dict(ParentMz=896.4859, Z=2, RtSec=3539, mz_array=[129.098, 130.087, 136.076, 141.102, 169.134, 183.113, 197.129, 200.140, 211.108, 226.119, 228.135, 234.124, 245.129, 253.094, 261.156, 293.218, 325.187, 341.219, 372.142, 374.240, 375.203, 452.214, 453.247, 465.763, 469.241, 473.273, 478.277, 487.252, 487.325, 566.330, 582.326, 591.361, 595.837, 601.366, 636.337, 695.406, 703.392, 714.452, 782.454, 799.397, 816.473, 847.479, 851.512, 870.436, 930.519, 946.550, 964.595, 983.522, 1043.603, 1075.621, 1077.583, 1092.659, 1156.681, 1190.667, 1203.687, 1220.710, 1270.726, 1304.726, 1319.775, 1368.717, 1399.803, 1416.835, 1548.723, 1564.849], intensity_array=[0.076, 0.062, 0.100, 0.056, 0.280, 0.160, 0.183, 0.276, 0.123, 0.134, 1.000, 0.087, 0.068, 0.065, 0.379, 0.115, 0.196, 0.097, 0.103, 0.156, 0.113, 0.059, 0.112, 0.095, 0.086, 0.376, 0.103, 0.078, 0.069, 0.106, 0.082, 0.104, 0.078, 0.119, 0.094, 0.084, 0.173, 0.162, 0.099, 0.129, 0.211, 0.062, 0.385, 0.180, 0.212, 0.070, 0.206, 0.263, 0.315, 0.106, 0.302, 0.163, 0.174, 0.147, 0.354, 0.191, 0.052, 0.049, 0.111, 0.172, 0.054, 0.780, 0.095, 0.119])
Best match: NIPVSANIIAYYPQTK (prob. 99%)
Modified residues: none
Formula: C83H130N20O24
Monoisotopic mass: 1790.9567 Da
Mass error: +0.3 ppm
Share of listed intensity explained: 31%
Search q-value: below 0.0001
Observed mass: 1790.957 Da
What each peak is:
473.273: y4
636.337: y5 +Y
799.397: y6 +Y
870.436: y7 +A
983.522: y8 +I
1368.717: y12
1564.849: y14 +PV
228.135: b2 +NI
325.187: b3 +P
582.326: b6 +VSA
130.087: y1-NH3
211.108: b2-NH3
200.140: a2
341.219: internal NII
469.241: internal PVSAN
136.076: Imm-Y

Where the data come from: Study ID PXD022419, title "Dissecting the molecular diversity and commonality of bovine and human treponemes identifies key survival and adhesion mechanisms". Protease: trypsin. The instrument was Q Exactive.